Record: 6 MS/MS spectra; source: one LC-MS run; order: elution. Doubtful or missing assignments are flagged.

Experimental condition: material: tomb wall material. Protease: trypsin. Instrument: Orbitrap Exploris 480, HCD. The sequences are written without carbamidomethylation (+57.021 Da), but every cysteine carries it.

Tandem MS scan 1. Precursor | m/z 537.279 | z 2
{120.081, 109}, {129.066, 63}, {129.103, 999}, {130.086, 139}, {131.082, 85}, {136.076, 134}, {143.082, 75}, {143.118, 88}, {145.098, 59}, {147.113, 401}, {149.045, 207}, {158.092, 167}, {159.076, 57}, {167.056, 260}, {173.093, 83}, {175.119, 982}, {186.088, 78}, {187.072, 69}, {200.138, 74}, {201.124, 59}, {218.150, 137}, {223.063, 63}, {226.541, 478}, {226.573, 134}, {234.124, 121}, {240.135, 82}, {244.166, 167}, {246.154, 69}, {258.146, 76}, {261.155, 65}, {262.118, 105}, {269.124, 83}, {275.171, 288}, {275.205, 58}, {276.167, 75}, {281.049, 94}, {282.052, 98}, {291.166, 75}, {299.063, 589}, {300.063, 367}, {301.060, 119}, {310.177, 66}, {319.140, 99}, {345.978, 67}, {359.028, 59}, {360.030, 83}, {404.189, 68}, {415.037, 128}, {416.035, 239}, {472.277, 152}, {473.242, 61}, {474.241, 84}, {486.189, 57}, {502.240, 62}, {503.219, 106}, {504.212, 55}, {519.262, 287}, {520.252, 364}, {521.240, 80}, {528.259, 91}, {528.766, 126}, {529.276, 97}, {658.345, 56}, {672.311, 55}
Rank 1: none found
Measured neutral mass: 1072.543 Da

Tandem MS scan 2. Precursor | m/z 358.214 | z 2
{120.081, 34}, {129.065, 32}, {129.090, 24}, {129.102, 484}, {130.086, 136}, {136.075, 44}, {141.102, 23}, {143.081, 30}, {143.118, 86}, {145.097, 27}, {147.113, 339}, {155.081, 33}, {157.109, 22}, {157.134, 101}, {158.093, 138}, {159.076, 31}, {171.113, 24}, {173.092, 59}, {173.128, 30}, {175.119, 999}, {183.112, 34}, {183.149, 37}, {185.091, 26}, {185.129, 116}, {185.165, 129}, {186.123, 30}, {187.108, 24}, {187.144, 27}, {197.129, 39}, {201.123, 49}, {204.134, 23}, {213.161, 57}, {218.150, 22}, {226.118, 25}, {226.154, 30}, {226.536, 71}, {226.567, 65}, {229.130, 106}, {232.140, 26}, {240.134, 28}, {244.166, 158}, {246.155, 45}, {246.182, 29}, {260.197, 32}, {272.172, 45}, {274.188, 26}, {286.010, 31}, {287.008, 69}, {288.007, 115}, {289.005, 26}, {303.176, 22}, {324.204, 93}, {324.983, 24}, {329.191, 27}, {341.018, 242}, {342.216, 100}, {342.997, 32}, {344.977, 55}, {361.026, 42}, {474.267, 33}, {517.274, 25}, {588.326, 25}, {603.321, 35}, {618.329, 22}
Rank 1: unassigned
Measured neutral mass: 714.413 Da

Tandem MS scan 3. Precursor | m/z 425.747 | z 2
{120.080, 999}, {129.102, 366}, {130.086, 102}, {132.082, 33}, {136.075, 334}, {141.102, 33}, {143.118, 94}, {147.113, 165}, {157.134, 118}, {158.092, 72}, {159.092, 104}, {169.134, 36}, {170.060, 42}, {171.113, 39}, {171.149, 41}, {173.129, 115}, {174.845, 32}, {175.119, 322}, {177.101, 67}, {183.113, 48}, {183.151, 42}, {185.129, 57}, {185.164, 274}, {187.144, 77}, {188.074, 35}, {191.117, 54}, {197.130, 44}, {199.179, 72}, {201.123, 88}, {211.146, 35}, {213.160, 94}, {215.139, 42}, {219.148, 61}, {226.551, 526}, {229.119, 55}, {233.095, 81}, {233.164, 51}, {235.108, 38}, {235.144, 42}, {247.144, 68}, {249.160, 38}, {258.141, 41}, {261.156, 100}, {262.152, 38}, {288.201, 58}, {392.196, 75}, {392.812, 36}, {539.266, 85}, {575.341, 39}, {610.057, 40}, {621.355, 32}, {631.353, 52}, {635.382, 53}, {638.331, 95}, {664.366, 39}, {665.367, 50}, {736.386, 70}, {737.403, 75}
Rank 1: LVVFMNK (90%)
Mods: none; Calculated mass: 849.4782 Da; Matched intensity: 40%; Bonds covered: 6 of 6; Measured neutral mass: 849.479 Da
Fragment matches: imm F 120.080; y1-H2O 129.102; y1-NH3 130.086; y1 147.113; a2 185.164; b2 213.160; y2 261.156; y3 392.196; y4 539.266; y5 638.331; y6 737.403

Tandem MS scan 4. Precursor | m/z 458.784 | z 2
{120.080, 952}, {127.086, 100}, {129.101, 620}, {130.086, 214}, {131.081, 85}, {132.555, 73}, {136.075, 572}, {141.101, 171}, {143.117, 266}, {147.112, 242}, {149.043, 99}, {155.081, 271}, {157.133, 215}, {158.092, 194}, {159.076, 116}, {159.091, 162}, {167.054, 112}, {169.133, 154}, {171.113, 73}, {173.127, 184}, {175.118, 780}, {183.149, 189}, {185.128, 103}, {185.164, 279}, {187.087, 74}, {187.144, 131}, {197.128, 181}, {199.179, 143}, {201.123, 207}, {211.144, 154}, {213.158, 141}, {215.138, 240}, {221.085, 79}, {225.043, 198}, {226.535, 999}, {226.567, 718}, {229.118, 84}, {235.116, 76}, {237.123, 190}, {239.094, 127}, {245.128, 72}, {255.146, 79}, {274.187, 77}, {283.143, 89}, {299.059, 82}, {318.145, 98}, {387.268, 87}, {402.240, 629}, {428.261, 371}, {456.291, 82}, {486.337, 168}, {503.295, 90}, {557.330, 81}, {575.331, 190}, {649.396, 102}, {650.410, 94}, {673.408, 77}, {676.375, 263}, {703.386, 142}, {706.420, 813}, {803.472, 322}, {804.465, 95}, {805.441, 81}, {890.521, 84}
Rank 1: LPGYVLVR (70%) or IPGYVLVR (30%)
Measured neutral mass: 915.553 Da
Fragment matches for the leading candidate: imm Y 136.075; y1-NH3 158.092; y1 175.118; a2 183.149; b2 211.144; y2 274.187; internal PGY 318.145; y3 387.268; y7++ 402.240; y4 486.337; y5 649.396; y6 706.420; y7 803.472

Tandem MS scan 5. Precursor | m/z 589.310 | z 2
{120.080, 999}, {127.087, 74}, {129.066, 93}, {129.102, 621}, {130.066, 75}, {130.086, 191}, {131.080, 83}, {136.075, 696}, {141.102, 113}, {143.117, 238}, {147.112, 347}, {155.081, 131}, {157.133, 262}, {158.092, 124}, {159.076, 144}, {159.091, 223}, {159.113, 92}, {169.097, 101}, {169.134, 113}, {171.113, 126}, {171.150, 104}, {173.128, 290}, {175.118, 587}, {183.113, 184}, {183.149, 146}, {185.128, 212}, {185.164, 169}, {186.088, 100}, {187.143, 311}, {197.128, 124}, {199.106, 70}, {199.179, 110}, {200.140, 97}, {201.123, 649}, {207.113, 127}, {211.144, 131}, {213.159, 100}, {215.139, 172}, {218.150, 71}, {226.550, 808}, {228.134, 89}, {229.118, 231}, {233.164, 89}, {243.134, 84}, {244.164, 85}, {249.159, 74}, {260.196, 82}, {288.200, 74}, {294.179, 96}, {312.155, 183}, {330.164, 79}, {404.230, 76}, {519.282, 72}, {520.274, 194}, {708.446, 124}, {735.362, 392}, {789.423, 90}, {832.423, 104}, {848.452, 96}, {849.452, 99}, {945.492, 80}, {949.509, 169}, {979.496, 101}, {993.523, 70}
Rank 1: DLTLGASPEFK (90%)
Mods: none; Calculated mass: 1176.6027 Da; Matched intensity: 34%; Bonds covered: 6 of 10; Measured neutral mass: 1176.605 Da
Fragment matches: imm F 120.080; y1-H2O 129.102; y1-NH3 130.086; y1 147.112; a2 201.123; b2 229.118; y2 294.179; b3-H2O 312.155; b3 330.164; y4 520.274; y7 735.362; y8 848.452; y8 iso1 849.452

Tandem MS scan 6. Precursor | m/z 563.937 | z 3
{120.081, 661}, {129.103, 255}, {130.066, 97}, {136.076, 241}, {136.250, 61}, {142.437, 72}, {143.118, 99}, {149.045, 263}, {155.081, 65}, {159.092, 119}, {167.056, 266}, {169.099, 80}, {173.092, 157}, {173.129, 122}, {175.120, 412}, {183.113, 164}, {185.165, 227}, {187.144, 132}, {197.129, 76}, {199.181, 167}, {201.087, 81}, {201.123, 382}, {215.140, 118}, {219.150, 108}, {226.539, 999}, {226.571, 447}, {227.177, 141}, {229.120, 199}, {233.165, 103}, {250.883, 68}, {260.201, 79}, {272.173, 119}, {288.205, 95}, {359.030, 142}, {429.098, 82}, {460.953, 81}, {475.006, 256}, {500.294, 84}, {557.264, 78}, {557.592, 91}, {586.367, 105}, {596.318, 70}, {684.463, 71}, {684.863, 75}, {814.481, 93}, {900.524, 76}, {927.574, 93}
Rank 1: no confident match
Measured neutral mass: 1688.789 Da